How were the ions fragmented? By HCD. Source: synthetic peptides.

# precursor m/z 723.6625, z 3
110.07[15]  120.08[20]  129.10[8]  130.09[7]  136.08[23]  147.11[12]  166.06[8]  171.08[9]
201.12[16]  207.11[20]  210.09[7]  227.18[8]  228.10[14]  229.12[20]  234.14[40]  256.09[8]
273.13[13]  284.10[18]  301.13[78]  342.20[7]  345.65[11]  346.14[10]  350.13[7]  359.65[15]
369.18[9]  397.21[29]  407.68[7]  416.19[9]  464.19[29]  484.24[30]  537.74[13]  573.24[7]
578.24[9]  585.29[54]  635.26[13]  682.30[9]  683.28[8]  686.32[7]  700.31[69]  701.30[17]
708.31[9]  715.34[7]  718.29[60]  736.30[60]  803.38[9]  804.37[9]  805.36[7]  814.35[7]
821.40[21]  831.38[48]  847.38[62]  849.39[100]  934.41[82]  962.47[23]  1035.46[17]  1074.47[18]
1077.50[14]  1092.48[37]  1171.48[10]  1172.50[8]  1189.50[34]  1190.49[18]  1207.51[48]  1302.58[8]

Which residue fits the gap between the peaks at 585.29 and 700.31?
For a gap of 115.02, the match is aspartate (D), with residue mass 115.03.

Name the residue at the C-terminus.
K = lysine.

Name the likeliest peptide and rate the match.
1) YHYNGTLLDGTSFDTSYSK [high, 99%]

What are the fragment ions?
{"imm(H)": 110.07, "imm(F)": 120.08, "y1-H2O": 129.10, "y1-NH3": 130.09, "imm(Y)": 136.08, "y1": 147.11, "int LD-CO": 201.12, "int LL": 227.18, "int LD": 229.12, "y2": 234.14, "a2": 273.13, "b2": 301.13, "int LLD": 342.20, "int SFD": 350.13, "b6-H2O++": 359.65, "y3": 397.21, "b7-H2O++": 416.19, "b3": 464.19, "y4": 484.24, "y10-H2O++": 537.74, "b4": 578.24, "y5": 585.29, "b5": 635.26, "y6-H2O": 682.30, "y6": 700.31, "a6": 708.31, "b6-H2O": 718.29, "b6": 736.30, "a7": 821.40, "b7-H2O": 831.38, "y7": 847.38, "b7": 849.39, "y8": 934.41, "b8": 962.47, "y9": 1035.46, "y10-H2O": 1074.47, "b9": 1077.50, "y10": 1092.48, "y11-H2O": 1189.50, "y11-NH3": 1190.49, "y11": 1207.51, "y12-H2O": 1302.58}

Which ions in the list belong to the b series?
b2, b3, b4, b5, b6, b7, b8 and b9.

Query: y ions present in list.
y1, y2, y3, y4, y5, y6, y7, y8, y9, y10 and y11.

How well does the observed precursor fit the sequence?
The expected m/z is 723.6639, making the error -1.9 ppm.